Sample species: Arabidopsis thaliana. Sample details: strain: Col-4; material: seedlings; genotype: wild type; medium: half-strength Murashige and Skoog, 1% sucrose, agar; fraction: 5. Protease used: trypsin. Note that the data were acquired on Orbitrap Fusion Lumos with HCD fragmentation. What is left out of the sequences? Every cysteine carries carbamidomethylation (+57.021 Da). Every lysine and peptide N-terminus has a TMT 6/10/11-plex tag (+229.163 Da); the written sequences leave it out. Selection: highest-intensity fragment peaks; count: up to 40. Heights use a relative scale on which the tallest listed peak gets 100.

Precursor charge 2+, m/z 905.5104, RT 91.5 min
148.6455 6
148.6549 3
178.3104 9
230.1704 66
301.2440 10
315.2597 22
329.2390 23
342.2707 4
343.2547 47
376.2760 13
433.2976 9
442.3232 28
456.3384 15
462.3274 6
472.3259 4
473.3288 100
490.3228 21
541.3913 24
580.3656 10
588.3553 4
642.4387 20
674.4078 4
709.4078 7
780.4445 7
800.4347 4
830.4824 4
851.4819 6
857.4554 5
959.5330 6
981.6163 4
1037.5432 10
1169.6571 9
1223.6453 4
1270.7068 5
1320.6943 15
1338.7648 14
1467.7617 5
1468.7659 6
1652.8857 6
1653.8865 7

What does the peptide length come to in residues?
Residue count: 13.

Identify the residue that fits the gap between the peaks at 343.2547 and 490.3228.
With a residue mass of 147.0684, phenylalanine (F) matches the gap of 147.0681.

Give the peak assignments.
230.1704 = whole tag | 315.2597 = a1 | 343.2547 = b1 | 376.2760 = y1 | 433.2976 = y2 | 462.3274 = a2 | 490.3228 = b2 | 580.3656 = y3 | 674.4078 = b4 | 709.4078 = y4 | 780.4445 = y5 | 851.4819 = y6 | 959.5330 = b7 | 1037.5432 = y8 | 1223.6453 = y10 | 1320.6943 = y11 | 1467.7617 = y12 | 1468.7659 = y12 isotope

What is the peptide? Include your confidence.
IFPSVGEAAEFGK (high)
Likely co-fragmented peptide: VLVTPLELEDPK, charge 2, m/z 906.05; its peaks: 442.3232 = b2 | 473.3288 = y2 | 541.3913 = b3 | 588.3553 = y3 | 642.4387 = b4 | 830.4824 = y5 | 981.6163 = b7 | 1169.6571 = y8 | 1270.7068 = y9 | 1338.7648 = b10